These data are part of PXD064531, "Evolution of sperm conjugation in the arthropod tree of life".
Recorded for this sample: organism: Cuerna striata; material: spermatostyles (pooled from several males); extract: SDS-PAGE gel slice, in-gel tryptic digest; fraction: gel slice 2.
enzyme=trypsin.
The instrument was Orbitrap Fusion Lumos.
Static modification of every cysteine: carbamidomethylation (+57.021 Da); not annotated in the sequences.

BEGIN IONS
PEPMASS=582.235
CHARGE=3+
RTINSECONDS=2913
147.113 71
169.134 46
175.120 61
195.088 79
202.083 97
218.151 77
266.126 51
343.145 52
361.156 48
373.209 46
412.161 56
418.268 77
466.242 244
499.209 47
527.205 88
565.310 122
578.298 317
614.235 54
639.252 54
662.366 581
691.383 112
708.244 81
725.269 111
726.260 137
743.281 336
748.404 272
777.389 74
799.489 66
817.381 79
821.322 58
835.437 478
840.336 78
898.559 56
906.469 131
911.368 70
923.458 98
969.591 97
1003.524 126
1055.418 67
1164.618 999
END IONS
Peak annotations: 175.12 = y1, 466.24 = y4, 565.31 = y5, 662.37 = y6, 777.39 = y7
Proposed sequence: CNEDSTTCDPVGYAR (prob. 90%)
PTMs: only the fixed ones; Elemental formula: C68H105N21O29S2; Matched intensity: 19%; Cleavages seen: 5 of 14
Likely co-fragmented peptide: SNMGHSEPASGLCSLAK, charge 3, m/z 582.60; its peaks: 147.11 = y1, 202.08 = b2, 218.15 = y2, 418.27 = y4, 527.21 = b5, 578.30 = y5, 614.24 = b6, 691.38 = y6, 743.28 = b7, 748.40 = y7, 835.44 = y8, 840.34 = b8, 906.47 = y9, 911.37 = b9, 1003.52 = y10, 1055.42 = b11